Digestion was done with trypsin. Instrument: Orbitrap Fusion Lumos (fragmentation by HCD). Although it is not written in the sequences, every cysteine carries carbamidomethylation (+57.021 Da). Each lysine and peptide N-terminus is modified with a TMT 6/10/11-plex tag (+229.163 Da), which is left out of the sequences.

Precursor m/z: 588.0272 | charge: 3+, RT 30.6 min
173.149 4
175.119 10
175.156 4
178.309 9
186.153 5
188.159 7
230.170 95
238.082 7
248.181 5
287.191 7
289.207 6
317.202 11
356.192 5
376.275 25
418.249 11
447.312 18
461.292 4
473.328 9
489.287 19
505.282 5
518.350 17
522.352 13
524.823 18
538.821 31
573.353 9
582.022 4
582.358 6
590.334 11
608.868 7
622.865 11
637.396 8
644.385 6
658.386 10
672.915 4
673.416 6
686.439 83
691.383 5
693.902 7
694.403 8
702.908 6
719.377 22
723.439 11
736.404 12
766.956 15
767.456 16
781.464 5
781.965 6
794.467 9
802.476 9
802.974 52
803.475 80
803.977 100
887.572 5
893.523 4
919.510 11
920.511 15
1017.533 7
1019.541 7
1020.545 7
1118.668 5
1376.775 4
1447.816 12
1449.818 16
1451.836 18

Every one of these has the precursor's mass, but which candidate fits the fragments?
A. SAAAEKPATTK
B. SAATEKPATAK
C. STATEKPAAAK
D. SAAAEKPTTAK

Result: C, STATEKPAAAK.

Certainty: 99%
Assigned peaks:
230.17,cleaved tag
289.21,a1+
317.20,b1+
376.28,y1+
418.25,b2+
447.31,y2+
461.29,a3+
489.29,b3+
518.35,y3+
522.35,y6++
538.82,b6++
582.02,prec-H2O+++
582.36,prec-H2O+++ isotope
590.33,b4+
622.87,b8++
637.40,y8++
658.39,b9++
672.92,y9++
673.42,y9++ isotope
686.44,y5+
691.38,a5+
693.90,b10++
694.40,b10++ isotope
719.38,b5+
723.44,y10++